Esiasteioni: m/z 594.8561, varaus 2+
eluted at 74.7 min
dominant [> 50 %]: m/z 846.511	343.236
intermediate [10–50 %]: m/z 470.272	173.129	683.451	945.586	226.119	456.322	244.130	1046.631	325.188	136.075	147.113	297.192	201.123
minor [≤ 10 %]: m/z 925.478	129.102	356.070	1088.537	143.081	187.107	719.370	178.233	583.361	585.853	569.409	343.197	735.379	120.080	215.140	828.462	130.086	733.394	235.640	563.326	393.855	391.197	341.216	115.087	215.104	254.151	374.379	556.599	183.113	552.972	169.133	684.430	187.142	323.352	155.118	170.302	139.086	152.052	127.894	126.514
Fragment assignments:
m/z 115.087: a2
m/z 129.102: y1-H2O
m/z 130.086: y1-NH3
m/z 136.075: immonium Y
m/z 143.081: b2
m/z 147.113: y1
m/z 173.129: int TV-CO
m/z 183.113: int TV-H2O
m/z 201.123: int TV
m/z 226.119: b3-H2O
m/z 244.130: b3
m/z 325.188: b4-H2O
m/z 343.197: b4
m/z 343.236: y3
m/z 456.322: y4
m/z 569.409: y5
m/z 585.853: precursor-H2O²⁺
m/z 683.451: y6
m/z 733.394: b7
m/z 828.462: b8-H2O
m/z 846.511: y7
m/z 945.586: y8
m/z 1046.631: y9
Leading candidate: AATVYNLLPVK (prob. 0.99)
Mods: none
Precursor mass error: +5.2 ppm
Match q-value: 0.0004
Protein's organism: Bos taurus
Termini: one end was not made by the enzyme

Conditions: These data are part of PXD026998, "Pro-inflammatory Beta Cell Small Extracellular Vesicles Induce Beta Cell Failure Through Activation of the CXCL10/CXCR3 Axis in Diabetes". Material from Mus musculus was analysed. Sample conditions: strain: MIN6; material: small extracellular vesicles from beta cells. Digestion of the proteins employed trypsin. The instrument in this experiment was Orbitrap Fusion Lumos; ions were fragmented by HCD.